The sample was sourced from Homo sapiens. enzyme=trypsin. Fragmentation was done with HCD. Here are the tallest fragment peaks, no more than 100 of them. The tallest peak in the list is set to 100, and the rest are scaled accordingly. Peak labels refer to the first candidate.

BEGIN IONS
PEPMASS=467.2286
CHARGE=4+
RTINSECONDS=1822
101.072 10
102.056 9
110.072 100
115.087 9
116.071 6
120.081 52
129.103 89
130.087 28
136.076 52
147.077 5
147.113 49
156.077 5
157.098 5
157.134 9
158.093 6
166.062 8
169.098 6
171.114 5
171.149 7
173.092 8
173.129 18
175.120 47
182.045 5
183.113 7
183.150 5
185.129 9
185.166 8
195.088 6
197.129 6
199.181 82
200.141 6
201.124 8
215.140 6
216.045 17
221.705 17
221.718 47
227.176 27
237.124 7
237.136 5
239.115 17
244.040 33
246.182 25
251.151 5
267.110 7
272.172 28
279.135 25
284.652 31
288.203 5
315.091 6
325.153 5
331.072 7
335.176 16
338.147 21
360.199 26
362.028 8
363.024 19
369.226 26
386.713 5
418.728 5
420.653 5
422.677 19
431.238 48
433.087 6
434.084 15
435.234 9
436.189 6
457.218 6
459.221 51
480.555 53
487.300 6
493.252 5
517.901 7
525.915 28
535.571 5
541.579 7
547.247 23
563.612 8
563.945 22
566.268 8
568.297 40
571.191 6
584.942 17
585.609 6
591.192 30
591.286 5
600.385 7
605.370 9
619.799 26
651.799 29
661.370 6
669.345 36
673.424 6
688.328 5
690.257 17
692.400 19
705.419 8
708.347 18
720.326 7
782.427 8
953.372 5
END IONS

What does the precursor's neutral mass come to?
1864.885 Da, found by subtracting 1.00728 from the m/z and multiplying the difference by 4.

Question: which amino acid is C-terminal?
R (arginine).

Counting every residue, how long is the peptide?
The peptide has 18 residues.

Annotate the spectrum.
y1 +R: 175.120
y3 +GQ: 360.199
y4 +A: 431.238
y5 +H: 568.297
y5++: 284.652
y6 +T: 669.345
y6++: 335.176
y7 +L: 782.427
y8++ +S: 435.234
y10++ +M(ox)D: 566.268
y13++ +GGG: 651.799
y14++ +H: 720.326
y14+++: 480.555
y16+++ +AE: 547.247
y17+++ +L: 584.942
b2 +LL: 227.176
y1-NH3: 158.093
y13-CH4SO++: 619.799
y14-CH4SO++: 688.328
a2: 199.181
int AEH: 338.147
imm. Q: 101.072
imm. E: 102.056
imm. H: 110.072

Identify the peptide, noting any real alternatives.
{"LLAEHGGGM(ox)DSLTHAGQR": "very high"}

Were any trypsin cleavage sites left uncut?
No.